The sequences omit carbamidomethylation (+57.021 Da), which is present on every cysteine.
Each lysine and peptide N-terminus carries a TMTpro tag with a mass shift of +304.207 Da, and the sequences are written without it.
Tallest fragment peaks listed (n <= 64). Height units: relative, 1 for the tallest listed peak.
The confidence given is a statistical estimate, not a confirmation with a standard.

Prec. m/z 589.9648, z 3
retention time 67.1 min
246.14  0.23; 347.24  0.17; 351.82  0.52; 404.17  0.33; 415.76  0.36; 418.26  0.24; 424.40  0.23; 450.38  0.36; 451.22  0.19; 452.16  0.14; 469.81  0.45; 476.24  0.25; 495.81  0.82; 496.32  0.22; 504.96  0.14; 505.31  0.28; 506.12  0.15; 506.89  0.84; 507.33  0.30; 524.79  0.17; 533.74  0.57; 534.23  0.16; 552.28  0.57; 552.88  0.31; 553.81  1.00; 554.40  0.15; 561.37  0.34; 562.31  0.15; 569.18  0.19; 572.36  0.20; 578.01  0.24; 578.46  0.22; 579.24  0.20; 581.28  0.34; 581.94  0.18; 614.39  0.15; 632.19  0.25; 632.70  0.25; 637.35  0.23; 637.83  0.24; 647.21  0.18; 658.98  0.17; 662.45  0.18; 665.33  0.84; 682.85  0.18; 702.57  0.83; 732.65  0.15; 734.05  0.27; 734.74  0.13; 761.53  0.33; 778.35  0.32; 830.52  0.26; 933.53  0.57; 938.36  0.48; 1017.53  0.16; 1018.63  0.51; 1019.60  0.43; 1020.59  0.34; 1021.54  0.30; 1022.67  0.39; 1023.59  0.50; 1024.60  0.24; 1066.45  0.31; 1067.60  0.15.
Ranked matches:
1. GNLLQCICTGN[+0.9840]GR 0.85
Molecular formula: C65[13C]7H123N21[15N]2O24S2
Explained intensity: 39%
Bonds covered: 8 of 12
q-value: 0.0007
Protein: Fibronectin (FN1, P02751)
Location: 253-265
Observed mass: 1766.873 Da
Marked peaks: y3 347.24, y4 404.17, y8(2+) 469.81, b2 476.24, b6(2+) 495.81, y5 505.31, y9(2+) 533.74, b7(2+) 552.28, a3 561.37, b3-NH3 572.36, b8(2+) 632.19, y11-H2O(2+) 637.83, y6-H2O or y11(2+) 647.21, y6 665.33, b9(2+) 682.85, b4 or b10-H2O(2+) 702.57, y7 778.35, b5 830.52, y8 938.36, y9 1066.45, y9 iso1 1067.60

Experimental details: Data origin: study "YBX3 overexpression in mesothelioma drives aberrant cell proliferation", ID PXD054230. Species: Homo sapiens. Conditions of this sample: material: cultured cells; mixed conditions: mesothelioma patient-derived cell lines 7T, 8T, 13T and healthy primary control cells. Cleavage enzyme: trypsin. Instrument: Orbitrap Fusion Lumos; fragmentation: CID. Low-resolution MS/MS; allow 0.5 m/z on fragment masses.